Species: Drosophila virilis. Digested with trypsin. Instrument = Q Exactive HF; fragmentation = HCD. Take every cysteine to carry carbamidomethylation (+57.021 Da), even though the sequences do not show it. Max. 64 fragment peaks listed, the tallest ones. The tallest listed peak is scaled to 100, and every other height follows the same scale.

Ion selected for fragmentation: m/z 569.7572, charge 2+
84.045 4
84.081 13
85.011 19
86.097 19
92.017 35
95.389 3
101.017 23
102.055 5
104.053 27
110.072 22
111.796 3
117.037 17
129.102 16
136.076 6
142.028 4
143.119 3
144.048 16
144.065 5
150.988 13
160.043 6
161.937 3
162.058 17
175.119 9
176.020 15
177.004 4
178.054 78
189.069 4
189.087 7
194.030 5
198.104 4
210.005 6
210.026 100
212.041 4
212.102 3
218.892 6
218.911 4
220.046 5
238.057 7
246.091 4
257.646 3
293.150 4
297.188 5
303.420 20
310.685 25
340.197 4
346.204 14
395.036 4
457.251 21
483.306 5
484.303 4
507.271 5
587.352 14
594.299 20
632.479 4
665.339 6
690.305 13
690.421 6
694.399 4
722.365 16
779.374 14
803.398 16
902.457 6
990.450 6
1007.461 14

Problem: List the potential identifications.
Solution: MGGNGGASFGQR
ID confidence: high

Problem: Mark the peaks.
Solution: [(175.119, "y1"), (507.271, "y4"), (594.299, "y5"), (665.339, "y6"), (722.365, "y7"), (779.374, "y8"), (1007.461, "y11"), (189.069, "b2"), (246.091, "b3"), (990.450, "y11-NH3"), (84.045, "Imm-Q-NH3"), (104.053, "Imm-M")]